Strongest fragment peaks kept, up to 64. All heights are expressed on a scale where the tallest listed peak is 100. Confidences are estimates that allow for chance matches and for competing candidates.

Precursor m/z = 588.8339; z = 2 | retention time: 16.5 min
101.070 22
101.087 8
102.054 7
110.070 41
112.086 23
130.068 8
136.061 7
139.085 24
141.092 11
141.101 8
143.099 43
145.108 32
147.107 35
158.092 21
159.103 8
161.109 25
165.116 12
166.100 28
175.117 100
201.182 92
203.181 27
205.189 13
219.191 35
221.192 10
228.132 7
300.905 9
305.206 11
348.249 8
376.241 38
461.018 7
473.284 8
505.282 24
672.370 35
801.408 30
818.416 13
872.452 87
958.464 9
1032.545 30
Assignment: (itraq8)-AEAQNLAR [almost certain, 99%]
Formula: C42[13C]7H85N16[15N]O16 | Mass error: -2.8 ppm
Ion assignments: y1 = 175.117 | y4 = 473.284 | y6 = 672.370 | y7 = 801.408 | b1 = 376.241 | b2 = 505.282 | b5 = 818.416 | y1-NH3 = 158.092 | a1 = 348.249 | imm Q = 101.070 | imm E = 102.054 | imm R-NH3 = 112.086 | whole tag = 305.206

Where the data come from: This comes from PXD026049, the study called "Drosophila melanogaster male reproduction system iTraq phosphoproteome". The sample was taken from Drosophila melanogaster. The study asks how Wolbachia (wMel) infection changes the phosphoproteome of the male reproductive system of Drosophila melanogaster, in relation to spermatogenesis. Male reproductive systems from Wolbachia-infected flies and uninfected (Wolbachia-free) flies were compared in three biological replicates each using iTRAQ labelling and phosphopeptide enrichment. The sample: material: male reproductive system (testis, accessory gland, ejaculatory duct, ejaculatory bulb); extract: TiO2 phosphopeptide enrichment; mixed conditions: Wolbachia wMel-infected and uninfected males, 3 replicates each. Proteins were subjected to digestion with trypsin. The fragmentation method was HCD, and the measurements were made on Q Exactive HF.